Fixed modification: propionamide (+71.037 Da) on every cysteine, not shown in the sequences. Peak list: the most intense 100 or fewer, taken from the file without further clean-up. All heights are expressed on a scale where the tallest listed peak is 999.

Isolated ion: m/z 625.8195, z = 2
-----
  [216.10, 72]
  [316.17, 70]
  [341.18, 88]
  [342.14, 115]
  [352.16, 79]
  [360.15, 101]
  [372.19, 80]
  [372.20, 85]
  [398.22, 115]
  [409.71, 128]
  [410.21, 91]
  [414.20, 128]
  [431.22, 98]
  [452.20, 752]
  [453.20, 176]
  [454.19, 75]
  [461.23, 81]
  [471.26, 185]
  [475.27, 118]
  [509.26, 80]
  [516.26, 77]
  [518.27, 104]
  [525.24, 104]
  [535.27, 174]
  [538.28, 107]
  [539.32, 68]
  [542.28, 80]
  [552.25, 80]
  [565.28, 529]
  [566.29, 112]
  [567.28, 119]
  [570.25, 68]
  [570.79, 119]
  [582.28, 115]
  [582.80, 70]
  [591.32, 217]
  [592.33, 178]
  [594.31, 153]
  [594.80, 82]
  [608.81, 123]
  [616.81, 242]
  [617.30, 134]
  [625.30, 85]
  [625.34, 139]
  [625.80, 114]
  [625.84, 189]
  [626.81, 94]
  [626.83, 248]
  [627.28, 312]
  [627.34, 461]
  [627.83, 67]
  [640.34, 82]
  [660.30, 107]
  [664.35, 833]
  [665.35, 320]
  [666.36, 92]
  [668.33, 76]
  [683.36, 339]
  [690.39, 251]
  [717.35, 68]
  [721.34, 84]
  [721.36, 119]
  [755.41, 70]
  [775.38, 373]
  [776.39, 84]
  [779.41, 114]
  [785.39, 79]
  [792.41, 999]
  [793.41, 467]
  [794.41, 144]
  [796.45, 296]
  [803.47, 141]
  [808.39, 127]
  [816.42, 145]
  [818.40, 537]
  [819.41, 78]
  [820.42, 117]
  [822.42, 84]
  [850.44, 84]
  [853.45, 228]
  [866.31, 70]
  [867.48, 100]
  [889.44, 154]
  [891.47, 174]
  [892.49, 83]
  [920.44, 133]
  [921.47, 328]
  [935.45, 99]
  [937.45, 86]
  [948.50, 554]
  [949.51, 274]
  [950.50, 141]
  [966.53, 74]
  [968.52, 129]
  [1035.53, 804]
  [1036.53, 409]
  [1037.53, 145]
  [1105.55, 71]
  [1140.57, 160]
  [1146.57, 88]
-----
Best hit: NTSGVQVICMK
Assignment confidence: near certain
Modifications: only the fixed ones
Error: +6.8 ppm
Intensity explained: 45%
Cleavages seen: 7 of 10
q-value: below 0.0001
Taxon: Homo sapiens
Precursor neutral mass: 1249.624 Da
Specificity: one end was not made by the enzyme
Peak identities:
b2 216.10
b4-H2O 342.14
b4 360.15
internal-SGVQ 372.19
y3 452.20
y3 isotope 453.20
y9-H2O++ 509.26
y9++ 518.27
y4 565.28
y4 isotope 566.29
b6-NH3 570.25
prec-H2O++ 616.81
prec-NH3++ 617.30
y5 664.35
y5 isotope 665.35
y5 2nd isotope 666.36
b7-H2O 668.33
y6-NH3 775.38
y6-NH3 isotope 776.39
y6 792.41
y6 isotope 793.41
y7 891.47
y8 948.50
y8 isotope 949.51
y8 2nd isotope 950.50
y9 1035.53
y9 isotope 1036.53

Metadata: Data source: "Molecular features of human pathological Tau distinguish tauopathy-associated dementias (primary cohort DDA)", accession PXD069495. The sample originates from Homo sapiens. Conditions of this sample: material: cerebral cortex; clinical group: chronic traumatic encephalopathy; extract: sarkosyl-insoluble fraction. Proteins were proteolysed with trypsin. Spectrometer: timsTOF Pro.